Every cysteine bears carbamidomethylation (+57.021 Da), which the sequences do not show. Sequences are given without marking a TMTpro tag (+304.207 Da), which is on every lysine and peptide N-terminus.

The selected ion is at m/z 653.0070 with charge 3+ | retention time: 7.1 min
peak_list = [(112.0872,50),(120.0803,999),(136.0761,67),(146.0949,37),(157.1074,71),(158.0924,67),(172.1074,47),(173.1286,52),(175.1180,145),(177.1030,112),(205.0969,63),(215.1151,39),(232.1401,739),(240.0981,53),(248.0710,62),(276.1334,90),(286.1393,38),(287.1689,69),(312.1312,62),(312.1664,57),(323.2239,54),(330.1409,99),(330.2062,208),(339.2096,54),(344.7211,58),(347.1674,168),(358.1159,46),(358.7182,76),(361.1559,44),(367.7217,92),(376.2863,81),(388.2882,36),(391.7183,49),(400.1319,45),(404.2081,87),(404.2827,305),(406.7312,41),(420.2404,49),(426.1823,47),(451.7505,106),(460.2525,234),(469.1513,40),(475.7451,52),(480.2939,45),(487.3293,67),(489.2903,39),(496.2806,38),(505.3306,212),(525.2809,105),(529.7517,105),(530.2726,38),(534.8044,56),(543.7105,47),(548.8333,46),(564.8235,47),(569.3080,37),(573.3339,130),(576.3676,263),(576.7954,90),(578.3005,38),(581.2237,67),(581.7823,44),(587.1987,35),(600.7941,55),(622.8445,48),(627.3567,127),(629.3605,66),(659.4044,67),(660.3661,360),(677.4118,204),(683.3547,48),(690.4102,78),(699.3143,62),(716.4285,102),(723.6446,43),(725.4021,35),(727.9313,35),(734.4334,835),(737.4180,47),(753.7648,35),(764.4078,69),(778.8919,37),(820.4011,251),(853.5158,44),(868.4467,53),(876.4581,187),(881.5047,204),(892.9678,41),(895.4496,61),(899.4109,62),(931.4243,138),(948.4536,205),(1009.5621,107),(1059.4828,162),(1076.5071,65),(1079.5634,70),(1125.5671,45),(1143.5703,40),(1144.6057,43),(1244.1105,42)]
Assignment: VTATGFQQCSLIDGR
Reliability: 0.99
Modified residues: only the fixed ones | Calculated mass: 1956.0060 Da | Error: -3.5 ppm | Explained intensity: 64% | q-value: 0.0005 | Source protein: Delta and Notch-like epidermal growth factor-related receptor (DNER, Q8NFT8) | Species: Homo sapiens | Observed mass: 1955.999 Da
Labelled peaks: 112.09 [immonium R-NH3]; 120.08 [immonium F]; 157.11 [y1-H2O+]; 158.09 [y1-NH3+]; 175.12 [y1+]; 177.10 [int. GF-CO]; 205.10 [int. GF]; 215.12 [y2-NH3+]; 232.14 [y2+]; 248.07 [int. CS]; 276.13 [int. FQ]; 286.14 [int. IDG]; 287.17 [y5++]; 330.14 [y3-NH3+]; 347.17 [y3+]; 361.16 [int. CSL]; 376.29 [a1+]; 404.28 [b1+]; 460.25 [y4+]; 505.33 [b2+]; 529.75 [y9-H2O++]; 573.33 [y5+]; 576.37 [b3+]; 659.40 [b4-H2O+]; 660.37 [y6+]; 677.41 [b4+]; 716.43 [b5-H2O+]; 734.43 [b5+]; 820.40 [y7+]; 881.50 [b6+]; 931.42 [y8-NH3+]; 948.45 [y8+]; 1009.56 [b7+]; 1059.48 [y9-NH3+]; 1076.51 [y9+]

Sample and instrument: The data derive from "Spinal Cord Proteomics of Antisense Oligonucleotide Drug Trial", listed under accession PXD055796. Biological source: Homo sapiens. Conditions of this sample: run type: fraction series; material: spinal cord tissue; extract: high-pH reversed-phase peptide fraction; fraction: 86. Digestion enzyme: trypsin. MS instrument: Orbitrap Astral | fragmentation: HCD.